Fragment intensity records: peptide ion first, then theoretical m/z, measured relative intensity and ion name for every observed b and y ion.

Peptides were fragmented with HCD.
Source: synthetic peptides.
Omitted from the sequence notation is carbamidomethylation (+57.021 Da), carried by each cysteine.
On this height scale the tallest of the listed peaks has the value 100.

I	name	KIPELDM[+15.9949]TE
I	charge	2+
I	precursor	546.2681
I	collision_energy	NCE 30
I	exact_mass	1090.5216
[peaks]
148.060,51.5 = y1+
242.186,75.7 = b2+
249.108,57.5 = y2+
339.239,6.1 = b3+
396.144,12.1 = y3+
422.218,12.1 = b7++
468.282,12.1 = b4+
472.742,9.1 = b8++
511.170,9.1 = y4+
581.366,12.1 = b5+
624.255,6.1 = y5+
696.393,27.3 = b6+
843.428,30.3 = b7+
850.350,100.0 = y7+
944.476,21.2 = b8+

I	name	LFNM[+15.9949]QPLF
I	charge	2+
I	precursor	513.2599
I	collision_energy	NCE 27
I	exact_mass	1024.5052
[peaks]
166.086,68.0 = y1+
279.170,11.0 = y2+
375.203,6.0 = b3+
376.223,21.0 = y3+
522.238,5.0 = b4+
650.297,100.0 = b5+
747.349,18.0 = b6+
860.433,14.0 = b7+

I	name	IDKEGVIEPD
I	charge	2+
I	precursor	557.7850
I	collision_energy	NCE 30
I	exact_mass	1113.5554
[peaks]
134.045,7.0 = y1+
229.118,2.0 = b2+
231.098,100.0 = y2+
357.213,2.0 = b3+
360.140,2.0 = y3+
486.256,3.0 = b4+
543.277,2.0 = b5+
642.346,10.0 = b6+
755.430,8.0 = b7+
884.472,22.0 = b8+
886.452,4.0 = y8+
1001.479,2.0 = y9+

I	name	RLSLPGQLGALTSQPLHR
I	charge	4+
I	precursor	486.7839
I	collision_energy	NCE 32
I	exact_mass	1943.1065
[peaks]
175.119,15.0 = y1+
261.661,6.0 = y4++
270.192,2.0 = b2+
284.184,4.0 = b5++
312.178,10.0 = y2+
312.695,4.0 = b6++
357.224,10.0 = b3+
369.206,4.0 = y6++
376.724,5.0 = b7++
419.730,14.0 = y7++
425.262,5.0 = y3+
433.266,3.0 = b8++
461.777,3.0 = b9++
470.309,100.0 = b4+
476.272,11.0 = y8++
492.276,2.0 = y14+++
511.791,4.0 = y9++
522.315,70.0 = y4+
540.301,27.0 = y10++
596.844,9.0 = y11++
624.383,27.0 = b6+
650.373,14.0 = y5+
660.873,1.0 = y12++
689.383,2.0 = y13++
737.405,35.0 = y6+
737.910,2.0 = y14++
752.441,61.0 = b7+
838.453,35.0 = y7+
922.547,1.0 = b9+
951.537,6.0 = y8+
993.584,2.0 = b10+
1022.574,1.0 = y9+
1079.596,5.0 = y10+

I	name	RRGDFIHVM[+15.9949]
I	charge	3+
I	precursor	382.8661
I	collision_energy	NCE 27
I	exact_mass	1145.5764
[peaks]
166.053,20.0 = y1+
243.133,15.0 = b4++
265.122,10.0 = y2+
316.667,5.0 = b5++
373.209,17.0 = b6++
402.181,2.0 = y3+
441.738,100.0 = b7++
485.258,1.0 = b4+
491.272,10.0 = b8++
515.265,1.0 = y4+
662.333,2.0 = y5+
745.410,5.0 = b6+

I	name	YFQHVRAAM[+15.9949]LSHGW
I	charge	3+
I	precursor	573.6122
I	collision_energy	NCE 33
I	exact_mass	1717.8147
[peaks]
205.097,46.3 = y1+
262.119,80.5 = y2+
311.139,46.3 = b2+
399.178,63.4 = y3+
416.217,9.8 = b6++
439.198,12.2 = b3+
451.735,7.3 = b7++
486.210,24.4 = y4+
487.254,19.5 = b8++
522.756,21.9 = y9++
560.771,36.6 = b9++
572.290,36.6 = y10++
576.257,9.8 = b4+
599.294,14.6 = y5+
617.313,17.1 = b10++
640.819,100.0 = y11++
660.830,19.5 = b11++
675.325,7.3 = b5+
704.849,73.2 = y12++
729.359,9.8 = b12++
757.870,7.3 = b13++
778.383,36.6 = y13++
888.403,2.4 = y8+
1233.620,2.4 = b10+
1320.652,7.3 = b11+

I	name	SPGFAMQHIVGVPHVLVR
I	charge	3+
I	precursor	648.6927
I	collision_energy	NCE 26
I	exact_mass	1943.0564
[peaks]
175.119,6.0 = y1+
185.092,19.0 = b2+
242.114,17.0 = b3+
360.729,75.0 = y6++
387.271,4.0 = y3+
389.182,16.0 = b4+
410.264,3.0 = y7++
428.692,29.0 = b8++
438.774,4.0 = y8++
460.219,11.0 = b5+
485.234,33.0 = b9++
486.340,6.0 = y4+
488.309,4.0 = y9++
534.768,22.0 = b10++
563.279,37.0 = b11++
612.813,19.0 = b12++
613.380,17.0 = y11++
623.399,5.0 = y5+
720.452,100.0 = y6+
729.869,26.0 = b14++
742.930,18.0 = y13++
778.448,52.0 = y14++
819.520,3.0 = y7+
851.982,13.0 = y15++
856.377,17.0 = b8+
876.541,45.0 = y8+
880.493,68.0 = y16++
975.610,53.0 = y9+
1068.530,5.0 = b10+
1088.694,6.0 = y10+
1125.551,5.0 = b11+
1224.619,19.0 = b12+

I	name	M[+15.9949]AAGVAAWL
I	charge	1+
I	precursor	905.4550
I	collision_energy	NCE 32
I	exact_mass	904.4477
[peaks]
219.080,98.0 = b2+
290.117,96.0 = b3+
318.181,39.0 = y2+
347.138,100.0 = b4+
389.218,4.0 = y3+
446.207,88.0 = b5+
517.244,87.0 = b6+
588.281,58.0 = b7+
774.360,19.0 = b8+

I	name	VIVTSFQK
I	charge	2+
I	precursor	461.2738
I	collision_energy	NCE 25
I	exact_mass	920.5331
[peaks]
147.113,1.0 = y1+
213.160,40.0 = b2+
275.171,2.0 = y2+
312.228,3.0 = b3+
355.198,2.0 = y6++
411.740,1.0 = y7++
422.240,2.0 = y3+
509.272,7.0 = y4+
610.320,25.0 = y5+
709.388,100.0 = y6+
822.472,8.0 = y7+

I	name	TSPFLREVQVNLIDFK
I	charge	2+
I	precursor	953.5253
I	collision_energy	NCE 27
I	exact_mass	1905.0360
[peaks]
294.181,100.0 = y2+
409.208,33.3 = y3+
636.341,16.7 = b11++
692.883,16.7 = b12++
749.419,16.7 = y6+
859.485,33.3 = y14++
1058.563,16.7 = b9+
1157.631,16.7 = b10+
1384.758,33.3 = b12+
1497.842,33.3 = b13+
1612.869,83.3 = b14+